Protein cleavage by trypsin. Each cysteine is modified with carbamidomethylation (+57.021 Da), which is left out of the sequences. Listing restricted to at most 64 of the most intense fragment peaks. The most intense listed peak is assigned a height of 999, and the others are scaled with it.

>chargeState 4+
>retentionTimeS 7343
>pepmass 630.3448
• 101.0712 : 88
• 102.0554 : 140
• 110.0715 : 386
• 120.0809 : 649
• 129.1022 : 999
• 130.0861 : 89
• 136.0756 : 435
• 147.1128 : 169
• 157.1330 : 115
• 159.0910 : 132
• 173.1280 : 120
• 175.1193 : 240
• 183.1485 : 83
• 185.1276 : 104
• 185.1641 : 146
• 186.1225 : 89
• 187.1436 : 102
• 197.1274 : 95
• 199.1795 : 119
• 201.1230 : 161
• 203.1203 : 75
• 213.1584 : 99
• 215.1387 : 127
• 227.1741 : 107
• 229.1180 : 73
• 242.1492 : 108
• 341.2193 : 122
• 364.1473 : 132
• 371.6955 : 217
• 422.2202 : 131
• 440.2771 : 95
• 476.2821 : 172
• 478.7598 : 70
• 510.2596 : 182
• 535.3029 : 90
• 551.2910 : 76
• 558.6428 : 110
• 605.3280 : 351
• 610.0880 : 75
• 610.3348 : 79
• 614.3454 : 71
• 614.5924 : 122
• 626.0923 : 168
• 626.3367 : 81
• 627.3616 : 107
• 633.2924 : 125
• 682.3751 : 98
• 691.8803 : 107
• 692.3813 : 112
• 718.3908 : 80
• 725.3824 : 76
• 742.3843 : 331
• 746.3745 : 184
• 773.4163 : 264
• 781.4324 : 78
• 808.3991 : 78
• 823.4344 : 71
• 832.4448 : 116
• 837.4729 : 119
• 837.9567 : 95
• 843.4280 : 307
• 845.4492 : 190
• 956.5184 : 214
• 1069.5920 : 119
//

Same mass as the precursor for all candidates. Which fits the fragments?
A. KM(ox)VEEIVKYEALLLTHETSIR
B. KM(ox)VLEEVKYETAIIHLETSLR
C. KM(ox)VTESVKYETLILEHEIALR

It is A, KM(ox)VEEIVKYEALLLTHETSIR. Matches (b and y ions) = 20 for A, 11 for B and 1 for C.

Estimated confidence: confident, 99%
Ion assignments:
102.0554,immonium E
110.0715,immonium H
136.0756,immonium Y
157.1330,int(AL-CO)
173.1280,int(SI-CO)
175.1193,y1
185.1276,int(AL)
185.1641,int(IV-CO)
187.1436,int(LT-CO)
197.1274,int(LT-H2O)
199.1795,int(LL-CO)
201.1230,int(SI)
213.1584,int(IV)
215.1387,int(LT)
227.1741,int(LL)
229.1180,int(VE)
364.1473,int(YEA)
371.6955,y6(2+)
422.2202,y7(2+)
476.2821,y4
478.7598,y8(2+)
535.3029,y9(2+)
558.6428,y14(3+)
605.3280,y5
614.3454,p-CH4SO(4+)
614.5924,p-CH4SO(4+) M+1
626.0923,p-NH3(4+)
627.3616,y11(2+)
633.2924,b5
682.3751,b6-CH4SO
691.8803,y12(2+)
692.3813,y12(2+) M+1
725.3824,b12(2+)
742.3843,y6
746.3745,b6
773.4163,y13(2+)
837.4729,y14(2+)
843.4280,y7
845.4492,b7
956.5184,y8
1069.5920,y9